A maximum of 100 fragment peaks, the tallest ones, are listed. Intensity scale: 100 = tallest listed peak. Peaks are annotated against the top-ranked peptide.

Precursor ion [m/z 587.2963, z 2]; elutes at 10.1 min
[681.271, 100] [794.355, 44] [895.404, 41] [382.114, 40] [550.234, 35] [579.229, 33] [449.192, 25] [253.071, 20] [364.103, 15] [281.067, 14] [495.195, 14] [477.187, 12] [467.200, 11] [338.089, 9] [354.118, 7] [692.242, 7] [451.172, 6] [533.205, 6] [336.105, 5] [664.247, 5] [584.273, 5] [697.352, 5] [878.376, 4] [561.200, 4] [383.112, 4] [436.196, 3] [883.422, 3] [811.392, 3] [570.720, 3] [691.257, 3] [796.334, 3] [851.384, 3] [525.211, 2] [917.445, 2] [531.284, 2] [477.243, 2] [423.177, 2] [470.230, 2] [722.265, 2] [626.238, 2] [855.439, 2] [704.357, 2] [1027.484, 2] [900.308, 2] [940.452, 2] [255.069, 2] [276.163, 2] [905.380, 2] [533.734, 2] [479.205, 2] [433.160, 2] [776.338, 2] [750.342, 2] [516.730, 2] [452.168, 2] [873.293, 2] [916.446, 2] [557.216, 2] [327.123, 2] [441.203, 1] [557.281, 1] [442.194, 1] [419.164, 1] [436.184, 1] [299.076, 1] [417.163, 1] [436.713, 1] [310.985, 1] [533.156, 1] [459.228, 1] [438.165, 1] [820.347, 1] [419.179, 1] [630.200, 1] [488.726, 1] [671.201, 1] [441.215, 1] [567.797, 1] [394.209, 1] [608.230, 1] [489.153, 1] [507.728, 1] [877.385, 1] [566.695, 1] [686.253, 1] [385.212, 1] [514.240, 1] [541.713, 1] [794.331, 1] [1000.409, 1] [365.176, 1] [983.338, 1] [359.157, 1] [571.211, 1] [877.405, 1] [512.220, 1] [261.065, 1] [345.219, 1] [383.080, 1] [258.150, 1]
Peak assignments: 477.243 (y4), 704.357 (y6 +NL), 916.446 (y8 +PD), 258.150 (b2 +TR), 470.230 (b4 +PD), 584.273 (b5 +N), 697.352 (b6 +L), 883.422 (b7 +W), 940.452 (b8 +G), 1027.484 (b9 +S), 514.240 (b9++), 459.228 (y4-H2O), 855.439 (a7)
Best candidate: TRPDNLWGSK
Estimated confidence: 0.90
Modifications: none
Theoretical neutral mass: 1172.5938 Da
Precursor error: -13.4 ppm
Matched intensity: 5%
Bonds covered: 7 of 9
Precursor neutral mass: 1172.578 Da

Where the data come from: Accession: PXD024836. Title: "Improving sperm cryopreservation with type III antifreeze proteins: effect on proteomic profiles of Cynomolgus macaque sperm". The digestion used trypsin. Spectra were acquired on timsTOF Pro.